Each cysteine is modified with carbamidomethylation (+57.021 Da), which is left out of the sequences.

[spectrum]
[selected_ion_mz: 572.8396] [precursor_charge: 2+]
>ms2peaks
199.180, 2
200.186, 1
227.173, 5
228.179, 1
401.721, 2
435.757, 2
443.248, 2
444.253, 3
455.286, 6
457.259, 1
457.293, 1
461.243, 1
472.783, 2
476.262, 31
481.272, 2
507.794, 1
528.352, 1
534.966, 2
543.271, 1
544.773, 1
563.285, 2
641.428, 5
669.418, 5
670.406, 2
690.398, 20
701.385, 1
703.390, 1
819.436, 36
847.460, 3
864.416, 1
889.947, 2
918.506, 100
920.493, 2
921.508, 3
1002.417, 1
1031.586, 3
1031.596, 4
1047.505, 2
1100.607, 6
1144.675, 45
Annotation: 199.180 = a2; 227.173 = b2; 443.248 = internal-VEK(+86.04); 455.286 = b4; 476.262 = y4; 669.418 = b5; 690.398 = y5; 819.436 = y6; 918.506 = y7; 1031.586 = y8; 1144.675 = parent
Peptide call: IIVEK(+86.04)PFGR, probable
Mods: hydroxyisobutyrylation on K5
Monoisotopic mass: 1143.6652 Da
Matched intensity: 81%
Backbone bonds with an ion: 5 of 8
Measured neutral mass: 1143.665 Da
Order taken from the database: P6-R9

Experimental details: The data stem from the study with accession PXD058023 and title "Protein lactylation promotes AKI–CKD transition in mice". The specimen is from Mus musculus. Experimental condition: material: kidney. enzyme=trypsin. The experiment used timsTOF Pro as its mass spectrometer. Charge deconvolution was applied to those fragments whose charge was readable.